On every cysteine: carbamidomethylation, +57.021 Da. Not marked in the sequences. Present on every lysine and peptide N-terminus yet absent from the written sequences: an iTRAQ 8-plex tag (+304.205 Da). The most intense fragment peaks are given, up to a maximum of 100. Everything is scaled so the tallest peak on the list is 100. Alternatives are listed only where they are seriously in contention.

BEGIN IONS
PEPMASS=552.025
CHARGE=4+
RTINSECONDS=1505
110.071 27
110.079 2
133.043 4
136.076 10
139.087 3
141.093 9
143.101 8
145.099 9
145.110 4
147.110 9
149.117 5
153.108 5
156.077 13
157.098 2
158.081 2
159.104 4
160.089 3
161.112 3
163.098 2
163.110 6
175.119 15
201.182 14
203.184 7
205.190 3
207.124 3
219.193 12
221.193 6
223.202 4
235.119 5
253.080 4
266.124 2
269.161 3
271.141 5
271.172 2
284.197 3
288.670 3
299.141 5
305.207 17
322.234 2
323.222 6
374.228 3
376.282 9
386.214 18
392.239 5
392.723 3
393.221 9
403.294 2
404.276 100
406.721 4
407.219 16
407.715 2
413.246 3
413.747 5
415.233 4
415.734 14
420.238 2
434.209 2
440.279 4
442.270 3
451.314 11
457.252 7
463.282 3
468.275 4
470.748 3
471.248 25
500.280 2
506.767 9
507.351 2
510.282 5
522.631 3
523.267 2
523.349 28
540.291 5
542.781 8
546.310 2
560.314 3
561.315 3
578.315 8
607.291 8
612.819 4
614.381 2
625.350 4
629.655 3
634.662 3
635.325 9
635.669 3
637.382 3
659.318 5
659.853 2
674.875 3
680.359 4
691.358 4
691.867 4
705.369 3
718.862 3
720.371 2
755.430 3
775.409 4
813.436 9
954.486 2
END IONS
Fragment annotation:
- y1, 175.119
- y3, 386.214
- y6, 659.318
- y7³⁺, 266.124
- b1, 420.238
- b2²⁺, 288.670
- b5²⁺, 468.275
- b7²⁺, 540.291
- b9²⁺, 625.350
- b10²⁺, 705.369
- b14³⁺, 607.291
- b4-NH3, 755.430
- a1, 392.239
- immonium H, 110.071
- immonium C(cam), 133.043
- immonium Y, 136.076
Leading candidate: N(deam)RVPYGSLGCHGTDPNR [30%]
Neutral mass: 2204.071 Da

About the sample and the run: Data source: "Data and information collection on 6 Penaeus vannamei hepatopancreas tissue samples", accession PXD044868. Origin (species): Penaeus vannamei. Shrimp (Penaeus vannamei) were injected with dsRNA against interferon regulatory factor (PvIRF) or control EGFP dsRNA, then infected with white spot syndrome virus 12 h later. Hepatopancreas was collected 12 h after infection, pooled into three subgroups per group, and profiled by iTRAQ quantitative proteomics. The sample: material: hepatopancreas; treatment: white spot syndrome virus infection; time: 12 h post infection. Peptides were produced with trypsin as the protease. Acquired on Q Exactive HF.